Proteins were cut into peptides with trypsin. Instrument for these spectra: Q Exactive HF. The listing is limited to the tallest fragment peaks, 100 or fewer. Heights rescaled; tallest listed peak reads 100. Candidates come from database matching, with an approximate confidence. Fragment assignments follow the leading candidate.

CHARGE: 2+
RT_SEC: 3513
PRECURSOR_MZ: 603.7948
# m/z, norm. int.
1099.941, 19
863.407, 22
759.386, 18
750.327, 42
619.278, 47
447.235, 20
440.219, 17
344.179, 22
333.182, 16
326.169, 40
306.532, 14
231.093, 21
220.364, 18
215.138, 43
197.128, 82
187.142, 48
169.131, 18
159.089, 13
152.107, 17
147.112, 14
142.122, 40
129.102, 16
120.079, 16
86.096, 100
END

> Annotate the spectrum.
147.112 = y1 +K, 447.235 = y3 +NW, 619.278 = y5 +GD, 750.327 = y6 +M, 863.407 = y7 +I, 215.138 = b2 +LT, 344.179 = b3 +E, 129.102 = y1-H2O, 197.128 = b2-H2O, 326.169 = b3-H2O, 187.142 = a2, 86.096 = Imm-L/I, 159.089 = Imm-W

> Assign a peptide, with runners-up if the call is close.
LTEIMGDNWK - 99%

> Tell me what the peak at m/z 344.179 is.
The ion b3 accounts for m/z 344.179: the first 3 residues (LTE), charge 1+.

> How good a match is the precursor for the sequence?
m/z (calc) = 603.7948; error = 0.0 ppm.

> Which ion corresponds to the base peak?
Identity of m/z 86.096: Imm-L/I - the immonium ion of leucine or isoleucine.